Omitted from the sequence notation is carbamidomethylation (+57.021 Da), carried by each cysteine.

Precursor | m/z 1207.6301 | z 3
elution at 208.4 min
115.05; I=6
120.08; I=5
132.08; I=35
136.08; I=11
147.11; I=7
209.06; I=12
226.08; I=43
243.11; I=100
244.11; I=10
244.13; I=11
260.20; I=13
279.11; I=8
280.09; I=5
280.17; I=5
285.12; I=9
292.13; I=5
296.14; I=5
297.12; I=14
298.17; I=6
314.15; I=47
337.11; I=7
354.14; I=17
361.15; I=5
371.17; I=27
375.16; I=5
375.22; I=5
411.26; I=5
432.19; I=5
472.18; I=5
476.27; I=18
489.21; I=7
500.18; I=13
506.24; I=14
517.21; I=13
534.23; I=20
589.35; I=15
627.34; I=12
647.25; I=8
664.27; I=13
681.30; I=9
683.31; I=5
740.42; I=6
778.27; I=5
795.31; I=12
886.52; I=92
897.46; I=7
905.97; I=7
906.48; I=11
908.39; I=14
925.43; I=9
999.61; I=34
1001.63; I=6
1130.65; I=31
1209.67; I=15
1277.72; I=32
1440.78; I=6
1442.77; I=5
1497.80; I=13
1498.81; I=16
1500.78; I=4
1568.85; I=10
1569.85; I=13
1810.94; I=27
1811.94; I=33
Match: QIWCGEGVDKLSLPARNQAGYFMLPTVITDIK
Match confidence: fairly high, 90%
Molecular formula: C163H258N42O47S2
Share of listed intensity explained: 52%
Backbone bonds with an ion: 13 of 31
Species: Homo sapiens
Measured neutral mass: 3619.868 Da
Order not fixed by the main ion series: Q1-R16, N17-Q18, P25-V27
Identified fragments: 120.08 = F immonium; 136.08 = Y immonium; 147.11 = y_1; 260.20 = y_2; 280.17 = internal SLP-H2O; 292.13 = internal AGY; 298.17 = internal SLP; 314.15 = internal NQA; 371.17 = internal NQAG; 375.22 = y_3; 411.26 = internal LSLP; 476.27 = y_4; 589.35 = y_5; 627.34 = internal PTVITD; 886.52 = y_8; 897.46 = b_16-NH3^2; 905.97 = b_16^2; 906.48 = b_16^2+i; 999.61 = y_9; 1130.65 = y_10; 1277.72 = y_11; 1440.78 = y_12; 1497.80 = y_13; 1498.81 = y_13+i; 1568.85 = y_14; 1569.85 = y_14+i; 1810.94 = b_16; 1811.94 = b_16+i

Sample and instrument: The specimen is from Homo sapiens. Peptide fragmentation: HCD.